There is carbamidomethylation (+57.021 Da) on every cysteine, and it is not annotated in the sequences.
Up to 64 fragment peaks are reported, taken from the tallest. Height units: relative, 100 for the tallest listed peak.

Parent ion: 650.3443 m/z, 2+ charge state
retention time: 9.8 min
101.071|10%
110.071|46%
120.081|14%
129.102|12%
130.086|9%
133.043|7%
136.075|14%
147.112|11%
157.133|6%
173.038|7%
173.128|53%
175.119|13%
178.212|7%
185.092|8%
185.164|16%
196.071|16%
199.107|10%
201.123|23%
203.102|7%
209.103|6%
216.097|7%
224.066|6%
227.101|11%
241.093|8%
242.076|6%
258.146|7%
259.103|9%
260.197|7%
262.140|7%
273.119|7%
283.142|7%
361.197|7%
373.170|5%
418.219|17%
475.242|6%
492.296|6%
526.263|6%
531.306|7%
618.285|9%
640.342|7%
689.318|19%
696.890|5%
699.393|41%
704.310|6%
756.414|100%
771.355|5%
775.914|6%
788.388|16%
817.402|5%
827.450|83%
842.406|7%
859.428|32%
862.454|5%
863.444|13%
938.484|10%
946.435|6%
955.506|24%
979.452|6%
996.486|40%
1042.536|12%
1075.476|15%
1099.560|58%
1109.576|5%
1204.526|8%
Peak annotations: 756.414 y7, 827.450 y8, 1099.560 y11, 173.128 a2, 699.393 y6, 955.506 y9, 201.123 b2, 418.219 y3, 175.119 y1, 1042.536 y10, 101.071 Imm-Q, 938.484 y9-NH3, 531.306 y4, 216.097 internal SQ, 273.119 internal GSQ, 258.146 b3, 361.197 y2, 526.263 b6-H2O
Interpretation: SLGSQAGPALGWR
Chance of being right: 99%
Molecular formula: C57H90N18O17
Matched intensity: 50%
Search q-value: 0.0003
Order taken from the database: S1-L2, P8-A9

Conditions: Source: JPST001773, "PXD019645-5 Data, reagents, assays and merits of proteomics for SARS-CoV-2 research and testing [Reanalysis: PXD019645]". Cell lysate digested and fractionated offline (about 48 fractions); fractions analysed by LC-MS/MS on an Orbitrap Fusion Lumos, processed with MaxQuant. The digesting enzyme was trypsin. The mass spectrometer was Orbitrap Fusion Lumos.